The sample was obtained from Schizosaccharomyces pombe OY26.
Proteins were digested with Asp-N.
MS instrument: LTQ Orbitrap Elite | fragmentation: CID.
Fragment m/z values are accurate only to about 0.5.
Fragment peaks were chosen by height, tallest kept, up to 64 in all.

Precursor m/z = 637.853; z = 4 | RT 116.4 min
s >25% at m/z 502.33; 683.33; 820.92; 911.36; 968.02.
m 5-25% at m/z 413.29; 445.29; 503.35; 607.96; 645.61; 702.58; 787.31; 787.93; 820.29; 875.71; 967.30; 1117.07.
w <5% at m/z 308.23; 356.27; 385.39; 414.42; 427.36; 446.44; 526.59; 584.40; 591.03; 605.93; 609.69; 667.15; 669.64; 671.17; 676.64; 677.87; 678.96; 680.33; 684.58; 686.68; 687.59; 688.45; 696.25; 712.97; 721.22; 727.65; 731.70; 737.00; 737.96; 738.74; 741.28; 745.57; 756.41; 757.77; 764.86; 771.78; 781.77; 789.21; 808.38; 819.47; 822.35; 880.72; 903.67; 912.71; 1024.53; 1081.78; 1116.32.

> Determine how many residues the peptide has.
Number of residues: 24.

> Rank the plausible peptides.
- DYFSKALENPARPFLAILGGAKVA [0.99]

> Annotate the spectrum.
[(820.92, "b23^3+"), (911.36, "b16^2+"), (502.33, "y6"), (683.33, "b18^3+"), (1117.07, "b21^2+"), (645.61, "b17^3+"), (607.96, "b16^3+"), (875.71, "b15^2+"), (503.35, "y6 isotope"), (967.30, "b17^2+"), (445.29, "y5"), (413.29, "b7^2+"), (757.77, "y22^3+"), (308.23, "y7^2+"), (745.57, "b13^2+"), (446.44, "y5 isotope")]

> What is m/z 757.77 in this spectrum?
The ion at m/z 757.77 is y22^3+, corresponding to the last 22 residues (FSKALENPARPFLAILGGAKVA), charge 3+.

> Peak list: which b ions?
b7, b13, b15, b16, b17, b18, b21 and b23.